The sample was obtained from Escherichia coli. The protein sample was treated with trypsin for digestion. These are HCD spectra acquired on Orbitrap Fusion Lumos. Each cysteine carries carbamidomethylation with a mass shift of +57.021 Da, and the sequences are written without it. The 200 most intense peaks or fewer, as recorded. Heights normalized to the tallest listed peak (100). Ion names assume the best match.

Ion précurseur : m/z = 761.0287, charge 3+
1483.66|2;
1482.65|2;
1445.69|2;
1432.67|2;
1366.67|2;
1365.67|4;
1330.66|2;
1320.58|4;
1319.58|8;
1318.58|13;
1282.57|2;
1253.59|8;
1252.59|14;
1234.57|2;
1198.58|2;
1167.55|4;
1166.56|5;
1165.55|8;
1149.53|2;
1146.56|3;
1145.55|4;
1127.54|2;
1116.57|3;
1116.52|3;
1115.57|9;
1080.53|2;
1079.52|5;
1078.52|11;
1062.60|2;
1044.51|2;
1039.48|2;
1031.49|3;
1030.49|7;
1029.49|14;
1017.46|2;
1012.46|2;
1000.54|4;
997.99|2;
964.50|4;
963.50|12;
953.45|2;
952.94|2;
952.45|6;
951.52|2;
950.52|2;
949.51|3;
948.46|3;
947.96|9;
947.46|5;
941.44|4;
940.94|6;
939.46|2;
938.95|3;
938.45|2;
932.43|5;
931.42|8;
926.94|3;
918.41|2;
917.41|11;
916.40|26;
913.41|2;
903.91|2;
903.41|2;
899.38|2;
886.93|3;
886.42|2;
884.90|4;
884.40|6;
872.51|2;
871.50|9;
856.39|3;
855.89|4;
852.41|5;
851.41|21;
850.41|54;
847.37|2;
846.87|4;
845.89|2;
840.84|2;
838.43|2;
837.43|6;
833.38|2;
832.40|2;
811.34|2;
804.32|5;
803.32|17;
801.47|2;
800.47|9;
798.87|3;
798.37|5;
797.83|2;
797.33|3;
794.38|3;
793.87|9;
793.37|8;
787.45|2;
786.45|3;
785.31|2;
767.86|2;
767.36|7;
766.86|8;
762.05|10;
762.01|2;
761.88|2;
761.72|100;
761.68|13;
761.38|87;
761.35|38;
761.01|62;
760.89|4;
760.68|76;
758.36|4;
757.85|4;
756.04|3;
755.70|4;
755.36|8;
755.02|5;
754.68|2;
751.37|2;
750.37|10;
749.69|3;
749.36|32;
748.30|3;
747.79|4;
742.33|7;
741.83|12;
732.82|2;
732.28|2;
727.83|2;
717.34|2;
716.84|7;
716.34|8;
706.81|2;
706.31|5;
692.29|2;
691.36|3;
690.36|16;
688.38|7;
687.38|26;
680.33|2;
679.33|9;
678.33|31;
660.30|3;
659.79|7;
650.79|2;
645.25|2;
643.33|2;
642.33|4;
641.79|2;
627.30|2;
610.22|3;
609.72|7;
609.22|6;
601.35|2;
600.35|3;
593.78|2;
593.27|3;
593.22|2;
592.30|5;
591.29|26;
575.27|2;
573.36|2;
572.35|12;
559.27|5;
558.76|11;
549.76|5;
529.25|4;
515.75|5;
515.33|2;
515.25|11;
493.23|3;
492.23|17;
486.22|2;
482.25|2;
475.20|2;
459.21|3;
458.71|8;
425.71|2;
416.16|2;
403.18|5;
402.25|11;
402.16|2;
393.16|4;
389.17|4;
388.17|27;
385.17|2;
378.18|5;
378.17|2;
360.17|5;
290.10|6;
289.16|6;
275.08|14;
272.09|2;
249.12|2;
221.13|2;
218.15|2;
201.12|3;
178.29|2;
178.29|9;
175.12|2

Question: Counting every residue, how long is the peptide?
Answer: The peptide is 21 residues long.

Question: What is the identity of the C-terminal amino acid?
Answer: K, that is, lysine.

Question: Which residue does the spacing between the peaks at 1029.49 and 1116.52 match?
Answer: The peaks are 87.03 apart, matching serine (S) with residue mass 87.03.

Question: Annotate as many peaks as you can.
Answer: 218.15: y_2 +AK; 378.18: y_3 +C; 492.23: y_4 +N; 591.29: y_5 +V; 678.33: y_6 +S; 749.36: y_7 +A; 850.41: y_8 +T; 425.71: y_8²⁺; 963.50: y_9 +I; 482.25: y_9²⁺; 1078.52: y_10 +D; 1165.55: y_11 +S; 1252.59: y_12 +S; 1365.67: y_13 +L; 947.46: y_18²⁺; 275.08: b_2 +CN; 388.17: b_3 +I; 645.25: b_5 +PC; 732.28: b_6 +S; 803.32: b_7 +A; 916.40: b_8 +L; 1029.49: b_9 +L; 1116.52: b_10 +S; 1318.58: b_12 +SD; 201.12: y_2-NH3; 475.20: y_4-NH3; 832.40: y_8-H2O; 833.38: y_8-NH3; 1234.57: y_12-H2O; 938.45: y_18-H2O²⁺; 938.95: y_18-NH3²⁺; 785.31: b_7-H2O; 899.38: b_8-NH3; 1012.46: b_9-NH3; 360.17: a_3; 755.02: p-H2O³⁺; 272.09: internal-SSD-H2O; 290.10: internal-SSD; 403.18: internal-LSSD; 416.16: internal-PCSA; 529.25: internal-PCSAL; 642.33: internal-PCSALL; 389.17: b_3 13C; 493.23: y_4 13C; 592.30: y_5 13C; 643.33: internal-PCSALL 13C; 679.33: y_6 13C; 680.33: y_6 13C2; 750.37: y_7 13C; 751.37: y_7 13C2; 755.36: p-H2O³⁺ 13C; 804.32: b_7 13C; 851.41: y_8 13C; 852.41: y_8 13C2; 917.41: b_8 13C; 918.41: b_8 13C2; 939.46: y_18-NH3²⁺ 13C; 947.96: y_18²⁺ 13C; 948.46: y_18²⁺ 13C2; 964.50: y_9 13C; 1030.49: b_9 13C; 1031.49: b_9 13C2; 1079.52: y_10 13C; 1080.53: y_10 13C2; 1166.56: y_11 13C; 1253.59: y_12 13C; 1319.58: b_12 13C; 1320.58: b_12 13C2; 1366.67: y_13 13C

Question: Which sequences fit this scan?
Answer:
- CNIPCSALLSSDITASVNCAK (confident, 99%)

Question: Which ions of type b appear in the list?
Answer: b2, b3, b5, b6, b7, b8, b9, b10 and b12.